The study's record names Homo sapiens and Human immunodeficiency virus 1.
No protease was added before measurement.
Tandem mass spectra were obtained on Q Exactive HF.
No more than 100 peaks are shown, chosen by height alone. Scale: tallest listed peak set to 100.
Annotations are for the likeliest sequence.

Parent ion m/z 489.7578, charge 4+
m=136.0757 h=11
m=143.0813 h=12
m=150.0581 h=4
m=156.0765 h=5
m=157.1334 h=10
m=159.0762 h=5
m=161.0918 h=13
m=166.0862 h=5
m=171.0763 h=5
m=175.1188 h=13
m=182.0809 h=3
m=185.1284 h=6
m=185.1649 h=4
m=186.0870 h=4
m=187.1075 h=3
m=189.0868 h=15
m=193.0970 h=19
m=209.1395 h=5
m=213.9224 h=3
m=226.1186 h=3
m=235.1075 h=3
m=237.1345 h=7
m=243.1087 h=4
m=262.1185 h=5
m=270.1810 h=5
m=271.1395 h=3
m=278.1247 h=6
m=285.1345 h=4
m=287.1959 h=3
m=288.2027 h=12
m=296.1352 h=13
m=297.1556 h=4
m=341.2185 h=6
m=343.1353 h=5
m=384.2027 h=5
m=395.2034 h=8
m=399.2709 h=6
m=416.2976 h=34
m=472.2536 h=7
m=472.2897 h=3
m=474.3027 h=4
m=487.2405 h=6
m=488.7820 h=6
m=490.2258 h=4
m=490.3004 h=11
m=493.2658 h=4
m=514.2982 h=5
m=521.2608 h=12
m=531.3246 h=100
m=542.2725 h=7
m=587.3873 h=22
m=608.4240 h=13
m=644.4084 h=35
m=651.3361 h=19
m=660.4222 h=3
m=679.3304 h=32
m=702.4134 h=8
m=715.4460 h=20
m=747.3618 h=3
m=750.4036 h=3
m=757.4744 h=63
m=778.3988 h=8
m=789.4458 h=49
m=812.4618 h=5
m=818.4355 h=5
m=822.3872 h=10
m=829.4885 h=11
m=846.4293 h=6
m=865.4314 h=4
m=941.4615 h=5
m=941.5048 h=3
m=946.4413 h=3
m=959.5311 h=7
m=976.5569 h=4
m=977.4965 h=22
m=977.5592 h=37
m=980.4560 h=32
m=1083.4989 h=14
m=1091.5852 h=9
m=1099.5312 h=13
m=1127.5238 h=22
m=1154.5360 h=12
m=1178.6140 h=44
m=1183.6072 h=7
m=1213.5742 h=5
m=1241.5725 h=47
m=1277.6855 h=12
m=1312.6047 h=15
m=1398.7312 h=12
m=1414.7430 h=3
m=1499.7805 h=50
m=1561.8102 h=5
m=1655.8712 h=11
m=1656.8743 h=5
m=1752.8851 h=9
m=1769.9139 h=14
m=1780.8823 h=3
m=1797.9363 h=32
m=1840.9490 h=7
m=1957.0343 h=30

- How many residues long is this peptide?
  Residues: 17.

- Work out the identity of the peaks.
  175.1188: y1 +R, 288.2027: y2 +I, 416.2976: y3 +K, 531.3246: y4 +D, 644.4084: y5 +I, 715.4460: y6 +A, 829.4885: y7 +N, 976.5569: y8 +F, 1091.5852: y9 +D, 1178.6140: y10 +S, 1277.6855: y11 +V, 1414.7430: y12 +H, 472.2536: y12(3+), 1561.8102: y13 +F, 1797.9363: y15 +HV, 159.0762: b2 +SA, 296.1352: b3 +H, 395.2034: b4 +V, 542.2725: b5 +F, 679.3304: b6 +H, 778.3988: b7 +V, 865.4314: b8 +S, 980.4560: b9 +D, 1127.5238: b10 +F, 1241.5725: b11 +N, 1312.6047: b12 +A, 399.2709: y3-NH3, 514.2982: y4-NH3, 812.4618: y7-NH3, 959.5311: y8-NH3, 278.1247: b3-H2O, 651.3361: a6, 750.4036: a7, 1099.5312: a10, 1213.5742: a11, 157.1334: AI-CO internal, 185.1284: AI internal, 186.0870: NA internal, 187.1075: VS internal, 209.1395: HV-CO internal, 237.1345: HV internal, 262.1185: FN internal, 285.1345: FH internal, 384.2027: HVF internal, 521.2608: HVFH internal

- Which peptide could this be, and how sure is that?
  {"SAHVFHVSDFNAIDKIR": "99%"}
Likely also present: STSDIRSVL (2+, m/z 489.27): 189.0868: b2, 474.3027: y4, 587.3873: y5, 702.4134: y6, 747.3618: b7, 789.4458: y7, 846.4293: b8